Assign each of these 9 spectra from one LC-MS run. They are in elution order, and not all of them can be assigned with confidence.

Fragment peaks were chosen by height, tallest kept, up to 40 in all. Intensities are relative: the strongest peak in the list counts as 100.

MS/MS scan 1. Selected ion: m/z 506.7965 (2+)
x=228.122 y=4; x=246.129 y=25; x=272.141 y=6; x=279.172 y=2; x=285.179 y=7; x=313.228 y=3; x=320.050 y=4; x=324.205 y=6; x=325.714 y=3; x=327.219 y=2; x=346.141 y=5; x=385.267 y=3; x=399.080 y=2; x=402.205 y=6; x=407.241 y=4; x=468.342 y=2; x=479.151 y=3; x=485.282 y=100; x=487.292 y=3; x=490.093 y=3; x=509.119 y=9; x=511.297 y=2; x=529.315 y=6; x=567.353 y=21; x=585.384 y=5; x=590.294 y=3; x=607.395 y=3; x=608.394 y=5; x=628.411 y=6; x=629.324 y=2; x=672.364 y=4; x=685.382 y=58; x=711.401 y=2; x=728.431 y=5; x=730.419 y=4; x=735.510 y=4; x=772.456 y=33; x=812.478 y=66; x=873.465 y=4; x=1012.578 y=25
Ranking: not identified

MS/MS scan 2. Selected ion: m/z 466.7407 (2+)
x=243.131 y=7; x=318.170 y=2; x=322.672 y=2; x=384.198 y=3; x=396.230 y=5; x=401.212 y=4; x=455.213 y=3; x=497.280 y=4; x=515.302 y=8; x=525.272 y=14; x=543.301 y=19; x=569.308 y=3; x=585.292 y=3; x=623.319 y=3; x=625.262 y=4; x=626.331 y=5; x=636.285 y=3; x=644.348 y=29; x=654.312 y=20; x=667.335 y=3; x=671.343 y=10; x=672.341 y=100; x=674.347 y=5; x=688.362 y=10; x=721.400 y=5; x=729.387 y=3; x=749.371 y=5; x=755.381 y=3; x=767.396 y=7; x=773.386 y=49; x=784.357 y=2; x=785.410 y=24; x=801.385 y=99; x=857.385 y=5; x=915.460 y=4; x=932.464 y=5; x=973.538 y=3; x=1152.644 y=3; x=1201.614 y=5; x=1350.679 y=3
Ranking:
- FPRAAEEL, probability 98%
PTMs: none
What each peak is:
* 672.34 = b6+
* 801.39 = b7+
* 773.39 = a7+
* 644.35 = a6+
* 785.41 = y7+
* 654.31 = int PRAAEE
* 543.30 = b5+
* 525.27 = int PRAAE
* 688.36 = y6+
* 671.34 = y6-NH3+
* 515.30 = a5+
* 243.13 = y2-H2O+
* 767.40 = y7-H2O+
* 396.23 = int PRAA
* 384.20 = b3-NH3+
* 784.36 = b7-NH3+

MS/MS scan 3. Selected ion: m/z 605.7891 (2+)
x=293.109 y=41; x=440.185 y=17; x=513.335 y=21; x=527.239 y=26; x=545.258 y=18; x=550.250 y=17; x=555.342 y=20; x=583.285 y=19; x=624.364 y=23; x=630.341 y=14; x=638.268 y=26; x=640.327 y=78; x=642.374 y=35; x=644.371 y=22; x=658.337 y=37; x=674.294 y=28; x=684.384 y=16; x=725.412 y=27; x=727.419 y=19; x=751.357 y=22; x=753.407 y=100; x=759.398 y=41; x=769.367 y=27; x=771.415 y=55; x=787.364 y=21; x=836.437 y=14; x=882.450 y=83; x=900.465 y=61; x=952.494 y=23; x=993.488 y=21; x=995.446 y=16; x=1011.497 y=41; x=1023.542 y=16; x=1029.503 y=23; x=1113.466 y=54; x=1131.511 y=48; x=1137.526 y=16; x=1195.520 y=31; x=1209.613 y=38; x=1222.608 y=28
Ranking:
- EESKALLEEY, probability 99%
PTMs: none
What each peak is:
* 753.41 = b7-H2O+
* 882.45 = b8-H2O+
* 640.33 = b6-H2O+
* 900.47 = b8+
* 771.42 = b7+
* 293.11 = y2-H2O+
* 1011.50 = b9-H2O+
* 658.34 = b6+
* 527.24 = b5-H2O+
* 1029.50 = b9+
* 952.49 = y8+
* 545.26 = b5+
* 630.34 = a6+

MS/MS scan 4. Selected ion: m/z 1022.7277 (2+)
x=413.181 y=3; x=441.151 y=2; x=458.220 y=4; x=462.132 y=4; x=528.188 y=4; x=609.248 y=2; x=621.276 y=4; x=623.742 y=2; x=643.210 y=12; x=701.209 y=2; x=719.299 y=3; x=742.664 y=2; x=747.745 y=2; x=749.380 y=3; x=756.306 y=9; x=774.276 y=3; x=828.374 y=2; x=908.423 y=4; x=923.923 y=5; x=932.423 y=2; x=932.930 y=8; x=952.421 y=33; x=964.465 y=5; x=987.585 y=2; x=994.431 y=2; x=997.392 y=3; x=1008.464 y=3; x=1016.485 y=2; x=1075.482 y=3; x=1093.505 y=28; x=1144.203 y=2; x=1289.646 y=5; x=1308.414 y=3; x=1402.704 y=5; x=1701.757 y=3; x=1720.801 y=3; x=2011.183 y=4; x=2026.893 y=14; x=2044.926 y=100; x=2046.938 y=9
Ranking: none found

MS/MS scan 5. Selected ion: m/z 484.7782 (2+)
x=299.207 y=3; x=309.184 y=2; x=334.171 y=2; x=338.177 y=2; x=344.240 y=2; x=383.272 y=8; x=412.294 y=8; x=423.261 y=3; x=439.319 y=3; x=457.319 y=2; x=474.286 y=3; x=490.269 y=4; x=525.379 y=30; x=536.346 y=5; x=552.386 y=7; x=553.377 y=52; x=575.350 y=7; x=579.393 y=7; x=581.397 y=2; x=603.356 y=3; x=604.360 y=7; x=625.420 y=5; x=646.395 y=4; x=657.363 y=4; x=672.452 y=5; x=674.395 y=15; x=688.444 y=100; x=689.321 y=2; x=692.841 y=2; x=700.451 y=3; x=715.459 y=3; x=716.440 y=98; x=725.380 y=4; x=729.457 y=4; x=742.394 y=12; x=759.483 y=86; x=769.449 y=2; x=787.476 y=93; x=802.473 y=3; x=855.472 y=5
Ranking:
- LLRGIYAY, probability 95%
PTMs: none
What each peak is:
* 688.44 = a6+
* 716.44 = b6+
* 787.48 = b7+
* 759.48 = a7+
* 553.38 = b5+
* 525.38 = a5+
* 742.39 = y6+
* 383.27 = b3+
* 536.35 = b5-NH3+
* 855.47 = y7+
* 490.27 = int RGIY
* 423.26 = b4-NH3+
* 334.17 = int GIY

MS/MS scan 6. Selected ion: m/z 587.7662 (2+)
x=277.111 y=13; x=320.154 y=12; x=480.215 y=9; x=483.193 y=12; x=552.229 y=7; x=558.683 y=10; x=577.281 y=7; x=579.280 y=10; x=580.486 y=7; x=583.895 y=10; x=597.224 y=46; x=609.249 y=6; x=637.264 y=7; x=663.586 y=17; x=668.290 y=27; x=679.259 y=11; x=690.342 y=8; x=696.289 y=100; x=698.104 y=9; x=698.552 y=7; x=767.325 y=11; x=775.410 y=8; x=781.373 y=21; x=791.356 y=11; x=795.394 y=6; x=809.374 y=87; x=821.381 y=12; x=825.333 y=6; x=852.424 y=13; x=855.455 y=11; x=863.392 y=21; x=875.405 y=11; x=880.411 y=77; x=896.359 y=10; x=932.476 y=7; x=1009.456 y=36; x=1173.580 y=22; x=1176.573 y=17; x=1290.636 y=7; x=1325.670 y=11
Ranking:
- SEHENVLAEF, probability 99%
PTMs: none
What each peak is:
* 696.29 = b6+
* 809.37 = b7+
* 880.41 = b8+
* 597.22 = b5+
* 1009.46 = b9+
* 668.29 = a6+
* 781.37 = a7+
* 863.39 = b8-NH3+
* 277.11 = y2-H2O+
* 852.42 = a8+
* 791.36 = b7-H2O+
* 679.26 = b6-NH3+
* 480.22 = int HENV

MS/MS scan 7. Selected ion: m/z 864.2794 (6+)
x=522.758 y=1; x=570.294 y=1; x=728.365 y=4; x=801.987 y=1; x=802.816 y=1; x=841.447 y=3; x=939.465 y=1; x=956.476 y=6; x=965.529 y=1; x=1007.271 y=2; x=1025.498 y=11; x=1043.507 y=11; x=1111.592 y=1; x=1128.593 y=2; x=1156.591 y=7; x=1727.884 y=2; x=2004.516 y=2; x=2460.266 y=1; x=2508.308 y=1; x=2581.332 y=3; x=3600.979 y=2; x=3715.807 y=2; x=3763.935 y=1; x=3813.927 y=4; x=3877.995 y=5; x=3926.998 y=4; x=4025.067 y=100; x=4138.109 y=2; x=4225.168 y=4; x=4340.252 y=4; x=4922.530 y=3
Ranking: no reliable match

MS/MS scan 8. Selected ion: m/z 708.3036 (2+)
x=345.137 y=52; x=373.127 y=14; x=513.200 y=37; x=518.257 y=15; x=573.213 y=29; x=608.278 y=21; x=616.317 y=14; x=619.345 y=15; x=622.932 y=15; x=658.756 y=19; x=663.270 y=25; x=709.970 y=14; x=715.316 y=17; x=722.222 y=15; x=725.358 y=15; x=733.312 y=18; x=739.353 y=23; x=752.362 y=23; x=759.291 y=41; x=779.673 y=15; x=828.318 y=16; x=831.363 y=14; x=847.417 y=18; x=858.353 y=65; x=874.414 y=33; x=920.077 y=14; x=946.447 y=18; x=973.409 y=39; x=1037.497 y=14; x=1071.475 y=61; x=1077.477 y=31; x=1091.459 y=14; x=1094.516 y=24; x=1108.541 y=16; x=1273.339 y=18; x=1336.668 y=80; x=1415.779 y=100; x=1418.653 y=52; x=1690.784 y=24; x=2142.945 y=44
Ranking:
- AEDQEWVNVYY, probability 90%
PTMs: none
What each peak is:
* 858.35 = b7+
* 1071.48 = b9+
* 345.14 = y2+
* 759.29 = b6+
* 573.21 = b5+

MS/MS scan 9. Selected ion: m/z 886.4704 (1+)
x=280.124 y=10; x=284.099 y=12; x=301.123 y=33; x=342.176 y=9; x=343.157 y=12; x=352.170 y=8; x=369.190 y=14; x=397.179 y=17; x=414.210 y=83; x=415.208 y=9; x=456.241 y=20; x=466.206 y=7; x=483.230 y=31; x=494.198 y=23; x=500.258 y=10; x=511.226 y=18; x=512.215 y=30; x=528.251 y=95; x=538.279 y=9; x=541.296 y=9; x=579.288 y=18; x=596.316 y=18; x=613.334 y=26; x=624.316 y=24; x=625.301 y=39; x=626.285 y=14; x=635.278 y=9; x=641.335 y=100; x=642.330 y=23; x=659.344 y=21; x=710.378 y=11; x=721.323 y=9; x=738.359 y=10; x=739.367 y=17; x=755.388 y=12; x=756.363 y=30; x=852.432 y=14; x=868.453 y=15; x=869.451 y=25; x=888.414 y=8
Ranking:
- NIWNINL, probability 70%
- HYLNLNL, probability 15%
More than one peptide fits the precursor and some of the fragments.
What each peak is (best match):
* 641.34 = b5+
* 528.25 = b4+
* 414.21 = b3+
* 301.12 = int WN
* 613.33 = a5+
* 869.45 = prec-NH3+
* 624.32 = b5-NH3+
* 642.33 = b5+ M+1
* 659.34 = y5+
* 456.24 = y4-NH3+
* 511.23 = b4-NH3+
* 868.45 = prec-H2O+
* 738.36 = b6-NH3+
* 500.26 = a4+
* 415.21 = b3+ M+1
* 342.18 = int NIN

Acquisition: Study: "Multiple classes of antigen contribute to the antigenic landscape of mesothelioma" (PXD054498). Source organism: Homo sapiens. Conditions of this sample: material: pleural effusion cells; clinical group: epithelioid malignant pleural mesothelioma; extract: HLA class I peptides (W6/32 immunoprecipitation). The experiment did not involve protease digestion of the sample. Acquired on Bruker Daltonics timsTOF series.